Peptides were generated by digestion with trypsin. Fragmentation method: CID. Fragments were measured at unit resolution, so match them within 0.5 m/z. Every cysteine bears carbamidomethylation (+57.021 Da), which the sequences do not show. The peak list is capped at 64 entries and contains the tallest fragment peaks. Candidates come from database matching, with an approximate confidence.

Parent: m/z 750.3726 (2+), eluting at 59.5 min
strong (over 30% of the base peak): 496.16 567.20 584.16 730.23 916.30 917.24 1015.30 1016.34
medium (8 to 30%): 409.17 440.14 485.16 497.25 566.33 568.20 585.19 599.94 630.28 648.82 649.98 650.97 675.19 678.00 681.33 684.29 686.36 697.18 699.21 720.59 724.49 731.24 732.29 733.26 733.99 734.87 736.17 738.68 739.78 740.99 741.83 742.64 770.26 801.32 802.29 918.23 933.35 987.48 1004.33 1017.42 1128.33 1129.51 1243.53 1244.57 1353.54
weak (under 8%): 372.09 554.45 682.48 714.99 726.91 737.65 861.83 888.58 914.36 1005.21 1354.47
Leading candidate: AGQDLVDAYASYVK (near certain)
PTMs: none
Precursor error: +0.2 ppm
Matched intensity: 57%
Measured neutral mass: 1498.731 Da
Stretches of unproven order: Y12-V13
Ions assigned: y8 at 916.30; y9 at 1015.30; y8 iso1 at 917.24; y9 iso1 at 1016.34; y5 at 567.20; b6 at 584.16; y6 at 730.23; y4 at 496.16; b5 at 485.16; y7 at 801.32; b9 at 933.35; y5 iso1 at 568.20; b10 at 1004.33; y4 iso1 at 497.25; b6 iso1 at 585.19; y7 iso1 at 802.29; b13 at 1353.54; y10 at 1128.33; y3 at 409.17; b7 at 699.21; y12++ at 686.36; b8 at 770.26; y11 at 1243.53; b4 at 372.09; b10 iso1 at 1005.21; y13++ at 714.99